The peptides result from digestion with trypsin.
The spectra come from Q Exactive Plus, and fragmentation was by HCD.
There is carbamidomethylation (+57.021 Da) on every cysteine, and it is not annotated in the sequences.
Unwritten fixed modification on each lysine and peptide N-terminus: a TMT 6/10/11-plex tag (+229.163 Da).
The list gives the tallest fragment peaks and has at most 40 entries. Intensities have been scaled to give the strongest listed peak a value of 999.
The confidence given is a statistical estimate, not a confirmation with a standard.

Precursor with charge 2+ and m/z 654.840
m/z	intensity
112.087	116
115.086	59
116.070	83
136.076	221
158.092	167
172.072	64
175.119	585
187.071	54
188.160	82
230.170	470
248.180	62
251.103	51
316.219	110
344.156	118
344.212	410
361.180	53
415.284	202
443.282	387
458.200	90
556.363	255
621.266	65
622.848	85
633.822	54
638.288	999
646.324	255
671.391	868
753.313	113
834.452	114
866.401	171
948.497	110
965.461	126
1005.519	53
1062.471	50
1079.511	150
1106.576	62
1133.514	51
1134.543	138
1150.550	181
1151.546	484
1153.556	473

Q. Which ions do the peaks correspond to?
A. 175.119 -> y1+, 361.180 -> y3+, 638.288 -> y5+, 753.313 -> y6+, 866.401 -> y7+, 965.461 -> y8+, 344.212 -> b1+, 443.282 -> b2+, 556.363 -> b3+, 671.391 -> b4+, 834.452 -> b5+, 948.497 -> b6+, 1005.519 -> b7+, 158.092 -> y1-NH3+, 344.156 -> y3-NH3+, 458.200 -> y4-NH3+, 621.266 -> y5-NH3+, 316.219 -> a1+, 415.284 -> a2+, 646.324 -> prec-NH3++, 172.072 -> int. NG, 187.071 -> int. GE, 112.087 -> imm(R-NH3), 136.076 -> imm(Y), 230.170 -> tag ion

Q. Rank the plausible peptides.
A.
1. NVIDYNGER (0.99)

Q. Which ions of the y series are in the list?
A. y1, y3, y5, y6, y7 and y8.

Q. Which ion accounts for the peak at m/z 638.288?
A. What appears at m/z 638.288 is y5+, namely the last 5 residues (YNGER), charge 1+.

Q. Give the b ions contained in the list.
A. b1, b2, b3, b4, b5, b6 and b7.

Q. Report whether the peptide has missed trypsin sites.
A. None present.